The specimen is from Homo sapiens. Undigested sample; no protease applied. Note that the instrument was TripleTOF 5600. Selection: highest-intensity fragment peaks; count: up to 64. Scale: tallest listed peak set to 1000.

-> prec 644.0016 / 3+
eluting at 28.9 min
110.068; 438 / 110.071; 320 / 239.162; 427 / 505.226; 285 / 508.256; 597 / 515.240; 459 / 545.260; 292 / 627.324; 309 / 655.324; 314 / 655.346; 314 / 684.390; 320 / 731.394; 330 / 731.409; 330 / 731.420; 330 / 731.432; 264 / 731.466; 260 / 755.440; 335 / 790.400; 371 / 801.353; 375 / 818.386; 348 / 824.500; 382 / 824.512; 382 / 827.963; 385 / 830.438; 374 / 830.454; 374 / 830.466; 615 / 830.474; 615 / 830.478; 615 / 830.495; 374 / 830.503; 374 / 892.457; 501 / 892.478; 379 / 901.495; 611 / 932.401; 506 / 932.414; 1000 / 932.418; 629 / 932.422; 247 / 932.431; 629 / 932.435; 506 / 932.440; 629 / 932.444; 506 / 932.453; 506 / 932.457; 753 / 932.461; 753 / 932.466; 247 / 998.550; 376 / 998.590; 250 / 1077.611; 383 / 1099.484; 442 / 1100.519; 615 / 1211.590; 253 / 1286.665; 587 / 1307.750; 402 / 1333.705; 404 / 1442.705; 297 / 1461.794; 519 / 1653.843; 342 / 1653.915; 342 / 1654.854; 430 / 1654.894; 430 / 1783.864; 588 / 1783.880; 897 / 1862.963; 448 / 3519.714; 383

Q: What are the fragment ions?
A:
  731.409 y7
  830.474 y8
  901.495 y9
  998.550 y10
  508.256 b5
  655.324 b6
  818.386 b7
  932.422 b8
  515.240 b9++
  1100.519 b10
  1286.665 b12
  1442.705 b13
  1654.854 b15
  827.963 b15++
  1783.880 b16
  892.457 b16++
  627.324 y6-NH3
  1461.794 y14-H2O
  731.394 y14-H2O++
  505.226 internal-HGFY
  110.071 Imm-H

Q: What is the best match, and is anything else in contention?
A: DVVHGFYNPAVSRIVEAG - very strong, 99%

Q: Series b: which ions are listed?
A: b5, b6, b7, b8, b9, b10, b12, b13, b15 and b16.

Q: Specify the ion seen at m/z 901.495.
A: Assignment for m/z 901.495: y9, i.e. the last 9 residues (AVSRIVEAG), charge 1+.